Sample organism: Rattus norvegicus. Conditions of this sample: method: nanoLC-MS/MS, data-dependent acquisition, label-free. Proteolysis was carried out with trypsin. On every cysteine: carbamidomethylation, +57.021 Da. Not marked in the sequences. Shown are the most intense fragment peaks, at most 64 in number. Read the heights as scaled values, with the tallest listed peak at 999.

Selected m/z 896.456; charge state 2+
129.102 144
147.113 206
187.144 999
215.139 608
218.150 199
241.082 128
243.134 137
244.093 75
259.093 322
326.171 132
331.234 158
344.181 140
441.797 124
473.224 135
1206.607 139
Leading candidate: TLEELSAVM[+15.9949]ENEVLAK - very likely, 90%
PTMs: oxidation on M9 | Intensity explained: 97% | Protein match: Lactoperoxidase (Lpo, A0ABK0KX43) | Order not shown by the fragments: T1-L2, S6-V13
Assigned peaks:
129.102 144 y1-H2O
147.113 206 y1
187.144 999 a2
215.139 608 b2
218.150 199 y2
241.082 128 int EE-H2O
243.134 137 int LE
244.093 75 int EN
259.093 322 int EE
326.171 132 b3-H2O
331.234 158 y3
344.181 140 b3
441.797 124 ?
473.224 135 b4
1206.607 139 y11